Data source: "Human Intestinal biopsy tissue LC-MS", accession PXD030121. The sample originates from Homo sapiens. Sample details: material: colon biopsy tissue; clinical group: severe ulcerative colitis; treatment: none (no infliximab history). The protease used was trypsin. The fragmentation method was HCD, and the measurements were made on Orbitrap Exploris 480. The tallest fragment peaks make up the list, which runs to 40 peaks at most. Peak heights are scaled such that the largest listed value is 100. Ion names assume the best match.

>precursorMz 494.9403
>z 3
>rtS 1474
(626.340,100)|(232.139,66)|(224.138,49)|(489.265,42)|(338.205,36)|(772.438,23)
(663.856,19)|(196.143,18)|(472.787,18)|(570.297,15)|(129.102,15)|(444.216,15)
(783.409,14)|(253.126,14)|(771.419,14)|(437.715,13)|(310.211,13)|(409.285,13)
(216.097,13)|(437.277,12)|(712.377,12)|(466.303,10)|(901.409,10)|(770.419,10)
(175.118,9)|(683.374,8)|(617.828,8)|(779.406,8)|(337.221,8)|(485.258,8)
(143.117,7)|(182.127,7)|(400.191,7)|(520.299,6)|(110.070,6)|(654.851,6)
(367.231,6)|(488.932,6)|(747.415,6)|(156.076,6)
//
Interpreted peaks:
* 175.118 = y1
* 232.139 = y2
* 400.191 = b4
* 444.216 = y4
* 488.932 = precursor-H2O³⁺
* 489.265 = precursor-NH3³⁺
* 520.299 = b10²⁺
* 570.297 = b6
* 617.828 = b12-NH3²⁺
* 626.340 = b12²⁺
* 654.851 = b13²⁺
* 663.856 = y13²⁺
* 683.374 = b7
* 770.419 = b8
* 783.409 = y7-NH3
Top candidate: RGGELGISLRPDGR
Reliability: 99%
Other possibilities: none
Mods: none; Calculated monoisotopic mass: 1481.8063 Da; Matched intensity: 49%; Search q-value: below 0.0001; Observed mass: 1481.799 Da; Peptide ends: one end was not made by the enzyme; Stretches of unproven order: G2-E4, L5-G6, L9-R10, P11-D12